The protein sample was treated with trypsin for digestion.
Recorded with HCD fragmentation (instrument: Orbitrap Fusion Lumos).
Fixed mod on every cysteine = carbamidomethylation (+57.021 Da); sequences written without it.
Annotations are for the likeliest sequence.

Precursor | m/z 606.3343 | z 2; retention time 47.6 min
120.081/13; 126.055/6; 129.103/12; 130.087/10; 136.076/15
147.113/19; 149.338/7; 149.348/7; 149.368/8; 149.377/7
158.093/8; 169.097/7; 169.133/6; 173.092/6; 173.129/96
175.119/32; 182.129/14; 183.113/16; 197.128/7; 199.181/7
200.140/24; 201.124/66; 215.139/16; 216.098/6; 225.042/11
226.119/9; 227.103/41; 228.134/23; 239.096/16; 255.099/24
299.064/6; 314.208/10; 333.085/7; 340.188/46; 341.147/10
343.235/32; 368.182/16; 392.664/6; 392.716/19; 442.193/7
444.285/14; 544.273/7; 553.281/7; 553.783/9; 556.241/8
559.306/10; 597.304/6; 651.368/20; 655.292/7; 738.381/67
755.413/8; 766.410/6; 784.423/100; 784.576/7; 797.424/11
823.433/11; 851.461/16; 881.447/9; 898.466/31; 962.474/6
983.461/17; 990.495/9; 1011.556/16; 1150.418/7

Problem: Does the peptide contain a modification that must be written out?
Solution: No modification to report.

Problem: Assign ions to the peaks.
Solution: 129.103 -> y1-H2O; 130.087 -> y1-NH3; 147.113 -> y1; 169.133 -> internal PV-CO; 173.129 -> a2; 183.113 -> b2-H2O; 197.128 -> internal PV; 200.140 -> internal LN-CO; 201.124 -> b2; 226.119 -> internal PQ; 228.134 -> internal LN; 314.208 -> b3; 341.147 -> internal PQD; 343.235 -> y3; 392.716 -> y7++; 442.193 -> internal PQDT; 444.285 -> y4; 559.306 -> y5; 766.410 -> y7-H2O; 784.423 -> y7; 881.447 -> y8-NH3; 898.466 -> y8; 1011.556 -> y9

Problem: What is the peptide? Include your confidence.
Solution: SLLNPQDTPVK - confident